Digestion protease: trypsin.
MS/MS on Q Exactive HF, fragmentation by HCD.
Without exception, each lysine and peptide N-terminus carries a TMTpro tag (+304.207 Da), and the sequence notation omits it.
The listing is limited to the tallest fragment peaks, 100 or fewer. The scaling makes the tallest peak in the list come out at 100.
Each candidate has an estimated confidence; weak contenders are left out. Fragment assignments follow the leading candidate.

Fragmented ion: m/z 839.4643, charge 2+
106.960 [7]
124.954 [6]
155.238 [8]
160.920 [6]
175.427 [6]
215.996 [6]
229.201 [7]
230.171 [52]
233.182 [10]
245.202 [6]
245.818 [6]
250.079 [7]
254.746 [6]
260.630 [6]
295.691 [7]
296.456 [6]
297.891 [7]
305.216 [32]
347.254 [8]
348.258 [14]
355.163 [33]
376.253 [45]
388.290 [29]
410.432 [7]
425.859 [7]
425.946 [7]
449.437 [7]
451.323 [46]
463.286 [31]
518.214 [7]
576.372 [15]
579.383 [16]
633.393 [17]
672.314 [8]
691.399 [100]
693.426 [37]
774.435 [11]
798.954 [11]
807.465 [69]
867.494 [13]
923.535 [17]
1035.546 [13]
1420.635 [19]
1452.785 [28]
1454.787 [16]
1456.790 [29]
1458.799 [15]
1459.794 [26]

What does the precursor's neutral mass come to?
With 1.00728 as the proton mass, (m/z − 1.00728) × 2 = 1676.914 Da.

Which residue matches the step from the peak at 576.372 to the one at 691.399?
Between the peaks lies a gap of 115.027, matching aspartate (D), for which the residue mass is 115.027.

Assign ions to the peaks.
b4 = 691.399 | prec-64^2 = 807.465 | y1 = 451.323 | b1 = 376.253 | y3 = 693.426 | cleaved tag = 305.216 | b2 = 463.286 | y5-64 = 923.535 | y2 = 579.383 | b3 = 576.372 | a1 = 348.258 | b7-64 = 1035.546 | b5-64 = 774.435

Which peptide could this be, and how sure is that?
ASLDM[+15.9949]FNQK
Est. probability: 0.99

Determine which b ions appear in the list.
b1, b2, b3 and b4.

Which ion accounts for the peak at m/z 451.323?
m/z: 451.323 | Ion: y1 | Description: the last residue (K), charge 1+